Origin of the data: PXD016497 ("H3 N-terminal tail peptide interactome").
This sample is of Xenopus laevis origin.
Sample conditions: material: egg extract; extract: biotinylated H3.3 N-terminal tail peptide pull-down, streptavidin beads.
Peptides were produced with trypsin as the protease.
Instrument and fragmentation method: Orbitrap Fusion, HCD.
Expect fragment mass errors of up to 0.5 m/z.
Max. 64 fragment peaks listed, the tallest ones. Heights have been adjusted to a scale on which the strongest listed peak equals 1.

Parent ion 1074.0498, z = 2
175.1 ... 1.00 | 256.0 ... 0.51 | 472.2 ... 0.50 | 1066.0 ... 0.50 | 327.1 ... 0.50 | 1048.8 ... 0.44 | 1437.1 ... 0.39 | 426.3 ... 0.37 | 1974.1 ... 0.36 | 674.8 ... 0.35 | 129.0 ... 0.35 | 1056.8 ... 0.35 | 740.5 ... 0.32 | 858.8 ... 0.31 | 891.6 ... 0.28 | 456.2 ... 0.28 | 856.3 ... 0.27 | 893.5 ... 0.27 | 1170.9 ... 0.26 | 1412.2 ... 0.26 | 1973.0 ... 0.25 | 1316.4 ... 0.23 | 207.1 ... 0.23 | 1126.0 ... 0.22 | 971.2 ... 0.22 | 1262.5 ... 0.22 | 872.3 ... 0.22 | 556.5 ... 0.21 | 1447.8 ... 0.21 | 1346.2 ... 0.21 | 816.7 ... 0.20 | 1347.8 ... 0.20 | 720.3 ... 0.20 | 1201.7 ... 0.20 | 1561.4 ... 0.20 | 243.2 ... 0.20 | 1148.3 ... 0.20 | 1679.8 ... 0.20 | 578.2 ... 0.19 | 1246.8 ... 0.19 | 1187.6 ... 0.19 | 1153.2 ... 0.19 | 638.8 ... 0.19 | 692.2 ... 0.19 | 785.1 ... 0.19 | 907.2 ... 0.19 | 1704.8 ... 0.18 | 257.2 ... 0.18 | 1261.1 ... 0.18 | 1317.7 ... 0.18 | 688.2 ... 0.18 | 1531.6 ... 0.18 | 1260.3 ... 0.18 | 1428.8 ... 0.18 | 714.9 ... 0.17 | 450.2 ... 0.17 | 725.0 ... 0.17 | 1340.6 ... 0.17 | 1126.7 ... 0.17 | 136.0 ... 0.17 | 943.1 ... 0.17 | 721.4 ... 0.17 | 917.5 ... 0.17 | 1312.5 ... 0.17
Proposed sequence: [+42.0106]-AAAAVIEFQRAQEMLVSDR
Est. probability: 0.99
Precursor error: +0.4 ppm | Intensity explained: 26% | Cleavages seen: 7 of 18 | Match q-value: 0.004
What each peak is: y1 175.1; b3 256.0; b4 327.1; y9 1048.8; b5 426.3; b18 isotope 1974.1; y12(2+) 740.5; b18 1973.0; y6 720.3; y10-NH3 1187.6; y14-NH3 1704.8